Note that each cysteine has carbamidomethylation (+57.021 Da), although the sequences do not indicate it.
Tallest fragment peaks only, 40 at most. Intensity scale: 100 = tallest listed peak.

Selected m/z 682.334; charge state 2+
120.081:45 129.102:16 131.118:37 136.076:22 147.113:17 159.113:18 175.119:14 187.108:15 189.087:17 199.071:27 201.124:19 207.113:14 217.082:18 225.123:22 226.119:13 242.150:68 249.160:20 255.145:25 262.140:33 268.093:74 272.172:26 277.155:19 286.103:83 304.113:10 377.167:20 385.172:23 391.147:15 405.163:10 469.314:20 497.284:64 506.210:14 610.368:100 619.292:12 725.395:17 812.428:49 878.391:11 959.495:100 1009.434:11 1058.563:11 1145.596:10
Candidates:
#1 LQIMCVIEDDK [secure]
Monoisotopic mass: 1362.6523 Da; Bond coverage: 8 of 10
What each peak is: 129.102 (y(1)-H2O) | 147.113 (y(1)) | 225.123 (b(2)-NH3) | 242.150 (b(2)) | 262.140 (y(2)) | 377.167 (y(3)) | 506.210 (y(4)) | 619.292 (y(5)) | 878.391 (y(7)) | 1009.434 (y(8))

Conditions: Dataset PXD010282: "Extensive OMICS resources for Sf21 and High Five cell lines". The study's record names Spodoptera frugiperda and Trichoplusia ni. Experimental condition: strain: Sf21; material: cells; extract: tryptic peptides, high pH reversed-phase prefractionated; method: MaxQuant Andromeda peak list, HCD FTMS. Peptides were generated by digestion with trypsin. Fragment m/z values are singly charged equivalents where a charge could be assigned, and as recorded otherwise.